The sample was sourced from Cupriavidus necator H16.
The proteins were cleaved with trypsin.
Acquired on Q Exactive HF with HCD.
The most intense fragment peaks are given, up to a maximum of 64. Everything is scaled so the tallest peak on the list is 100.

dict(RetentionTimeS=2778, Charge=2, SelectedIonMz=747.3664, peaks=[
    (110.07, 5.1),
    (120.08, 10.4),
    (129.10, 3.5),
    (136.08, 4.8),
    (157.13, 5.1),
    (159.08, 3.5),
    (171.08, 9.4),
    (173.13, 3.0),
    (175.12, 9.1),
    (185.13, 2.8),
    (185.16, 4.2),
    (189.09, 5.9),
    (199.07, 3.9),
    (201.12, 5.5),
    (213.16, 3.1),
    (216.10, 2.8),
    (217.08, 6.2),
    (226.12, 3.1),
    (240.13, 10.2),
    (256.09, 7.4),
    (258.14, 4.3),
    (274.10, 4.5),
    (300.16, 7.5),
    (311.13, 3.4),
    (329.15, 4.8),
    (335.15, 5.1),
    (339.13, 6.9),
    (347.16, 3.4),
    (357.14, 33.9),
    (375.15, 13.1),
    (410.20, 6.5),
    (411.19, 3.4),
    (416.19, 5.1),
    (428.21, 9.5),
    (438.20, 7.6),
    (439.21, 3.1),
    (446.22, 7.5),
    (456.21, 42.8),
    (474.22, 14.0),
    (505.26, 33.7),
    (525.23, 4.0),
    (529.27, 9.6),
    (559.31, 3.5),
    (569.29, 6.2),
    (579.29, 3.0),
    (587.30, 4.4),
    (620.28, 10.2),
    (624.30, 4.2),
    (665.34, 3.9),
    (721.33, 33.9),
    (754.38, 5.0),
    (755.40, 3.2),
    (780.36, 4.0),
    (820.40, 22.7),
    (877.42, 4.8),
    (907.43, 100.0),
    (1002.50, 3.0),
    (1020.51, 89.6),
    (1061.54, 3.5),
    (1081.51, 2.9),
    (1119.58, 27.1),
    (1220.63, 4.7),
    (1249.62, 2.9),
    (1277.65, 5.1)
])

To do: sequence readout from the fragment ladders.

At charge 2+, a precursor m/z of 747.3664 gives a neutral mass of 1492.718 Da.

y ions, from the C-terminus, starting at water plus a proton (19.018):
y1 175.12: +156.10 = R
y2 335.15: +160.03 = C(+57.02)
y4 505.26: +170.11 = a gap that may be A + V, or G + L/I (this step gives no order)
y5 620.28: +115.02 = D
y6 721.33: +101.05 = T
y7 820.40: +99.07 = V
y8 907.43: +87.03 = S
y9 1020.51: +113.08 = L/I
y10 1119.58: +99.07 = V
y11 1220.63: +101.05 = T
y12 1277.65: +57.02 = G
Gap between the last y ion and the whole peptide (MH+): 216.08 = a gap that may be D + T, or E + S (this step gives no order)

For the b series, read from the N-terminus and start from a proton (1.007):
b2 217.08: +216.07 = a gap that may be D + T, or E + S (this step gives no order)
b3 274.10: +57.02 = G
b4 375.15: +101.05 = T
b5 474.22: +99.07 = V
b6 587.30: +113.08 = L/I

Putting the steps together: [216.07]GTVLSVTD[170.11]C[+57.0215]R. This is not a full sequence. L = Leu or Ile.

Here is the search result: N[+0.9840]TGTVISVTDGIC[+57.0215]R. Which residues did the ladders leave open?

Gap 216.07 -> N[+0.9840]T (216.075)
Gap 170.11 -> GI (170.106)
Whole peptide: calculated 1492.719 Da, measured 1492.718.

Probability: 99%
Peak labels: 159.08 [TG internal] | 173.13 [TV-28 internal] | 175.12 [y1] | 185.16 [VI-28 internal] | 189.09 [a2] | 199.07 [b2-18] | 201.12 [TV internal] | 213.16 [VI internal] | 217.08 [b2] | 240.13 [GTV-18 internal] | 256.09 [b3-18] | 258.14 [GTV internal] | 274.10 [b3] | 335.15 [y2] | 347.16 [a4] | 357.14 [b4-18] | 375.15 [b4] | 446.22 [a5] | 456.21 [b5-18] | 474.22 [b5] | 505.26 [y4] | 559.31 [a6] | 569.29 [b6-18] | 587.30 [b6] | 620.28 [y5] | 721.33 [y6] | 755.40 [b8-18] | 820.40 [y7] | 907.43 [y8] | 1002.50 [y9-18] | 1020.51 [y9] | 1119.58 [y10] | 1220.63 [y11] | 1277.65 [y12]